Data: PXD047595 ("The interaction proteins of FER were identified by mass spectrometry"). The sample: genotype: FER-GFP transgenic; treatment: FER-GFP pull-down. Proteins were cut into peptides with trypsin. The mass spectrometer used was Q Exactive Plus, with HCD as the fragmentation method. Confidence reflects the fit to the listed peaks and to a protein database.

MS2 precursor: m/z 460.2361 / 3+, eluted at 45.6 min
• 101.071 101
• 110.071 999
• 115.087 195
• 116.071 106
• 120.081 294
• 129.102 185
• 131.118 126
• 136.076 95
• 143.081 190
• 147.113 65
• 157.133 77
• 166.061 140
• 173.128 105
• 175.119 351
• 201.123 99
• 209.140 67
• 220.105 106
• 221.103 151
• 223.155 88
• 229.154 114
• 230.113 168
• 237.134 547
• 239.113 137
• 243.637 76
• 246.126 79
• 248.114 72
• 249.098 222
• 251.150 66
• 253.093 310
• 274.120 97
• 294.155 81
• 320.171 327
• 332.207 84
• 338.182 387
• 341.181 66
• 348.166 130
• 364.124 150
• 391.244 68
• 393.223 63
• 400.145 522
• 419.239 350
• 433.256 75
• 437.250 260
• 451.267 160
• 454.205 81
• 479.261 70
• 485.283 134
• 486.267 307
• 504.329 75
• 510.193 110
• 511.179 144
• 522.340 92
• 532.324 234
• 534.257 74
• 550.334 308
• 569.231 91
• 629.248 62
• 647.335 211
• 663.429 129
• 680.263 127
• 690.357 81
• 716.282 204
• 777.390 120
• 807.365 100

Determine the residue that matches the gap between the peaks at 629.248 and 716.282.
The match is serine (S): gap 87.034, residue mass 87.032.

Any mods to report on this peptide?
No modification to report.

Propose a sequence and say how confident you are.
1) VHTVLISTQHDE [99%]

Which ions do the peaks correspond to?
400.145 = y3 | 629.248 = y5 | 716.282 = y6 | 237.134 = b2 | 338.182 = b3 | 437.250 = b4 | 550.334 = b5 | 510.193 = y4-H2O | 511.179 = y4-NH3 | 320.171 = b3-H2O | 419.239 = b4-H2O | 532.324 = b5-H2O | 209.140 = a2 | 522.340 = a5 | 173.128 = internal TV-CO | 201.123 = internal TV | 221.103 = internal HT-H2O | 230.113 = internal TQ | 239.113 = internal HT | 253.093 = internal HD | 451.267 = internal HTVL | 454.205 = internal STQH | 101.071 = imm(Q) | 110.071 = imm(H)

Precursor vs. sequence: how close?
-1.7 ppm, based on a calculated m/z of 460.2369.

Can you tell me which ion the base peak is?
m/z 110.071 is labelled imm(H), which refers to the immonium ion of histidine.

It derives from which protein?
S-adenosylmethionine synthase 3 (METK3, Q9SJL8), residues 188 to 199 (other genes whose proteins hold it: 6).

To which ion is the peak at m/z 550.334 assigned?
m/z 550.334, ion b5, the first 5 residues (VHTVL), charge 1+.